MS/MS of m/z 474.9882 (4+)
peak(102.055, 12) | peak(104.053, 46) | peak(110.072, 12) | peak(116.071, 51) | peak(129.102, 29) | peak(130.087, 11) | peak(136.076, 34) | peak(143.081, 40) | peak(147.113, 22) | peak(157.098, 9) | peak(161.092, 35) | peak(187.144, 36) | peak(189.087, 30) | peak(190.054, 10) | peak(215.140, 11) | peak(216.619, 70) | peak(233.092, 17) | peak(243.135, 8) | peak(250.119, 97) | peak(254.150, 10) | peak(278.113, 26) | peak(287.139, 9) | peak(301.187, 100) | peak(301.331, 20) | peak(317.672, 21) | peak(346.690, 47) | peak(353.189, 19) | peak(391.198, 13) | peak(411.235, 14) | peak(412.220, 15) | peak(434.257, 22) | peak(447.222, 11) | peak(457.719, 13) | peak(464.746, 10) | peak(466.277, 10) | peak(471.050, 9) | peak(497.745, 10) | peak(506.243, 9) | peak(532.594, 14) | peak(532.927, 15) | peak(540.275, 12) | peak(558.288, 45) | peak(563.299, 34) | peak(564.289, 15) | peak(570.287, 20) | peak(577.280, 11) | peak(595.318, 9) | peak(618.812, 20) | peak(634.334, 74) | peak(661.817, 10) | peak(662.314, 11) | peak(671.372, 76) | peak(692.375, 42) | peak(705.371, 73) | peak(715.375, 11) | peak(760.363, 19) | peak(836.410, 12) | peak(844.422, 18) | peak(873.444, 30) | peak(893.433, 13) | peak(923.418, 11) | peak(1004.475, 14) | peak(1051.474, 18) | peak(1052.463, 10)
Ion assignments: {"147.113": "y1", "434.257": "y3", "563.299": "y4", "634.334": "y5", "317.672": "y5(2+)", "705.371": "y6", "353.189": "y6(2+)", "836.410": "y7", "893.433": "y8", "447.222": "y8(2+)", "497.745": "y9(2+)", "532.594": "y14(3+)", "570.287": "y15(3+)", "189.087": "b2", "129.102": "y1-H2O", "130.087": "y1-NH3", "412.220": "b4-H2O", "161.092": "a2", "102.055": "imm. E", "104.053": "imm. M", "532.927": "y14(3+) 13C"}
Candidate: STIQRSTETGMAAEMRK
Est. probability: 0.99
Modifications: none; Precursor mass error: +2.3 ppm; Bond coverage: 10 of 16; Source protein: Regulating synaptic membrane exocytosis protein 1 (Rims1, Q99NE5); Location: 1235-1251; Measured neutral mass: 1895.924 Da; Residues whose order the peaks leave open: S1-T2, Q4-E8, M15-R16

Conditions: This one is from Mus musculus. Sample conditions: strain: C57BL/10J; extract: SDS lysate, MED FASP LysC and trypsin digest. Proteins were digested with trypsin. Run on Q Exactive HF, fragmented with HCD.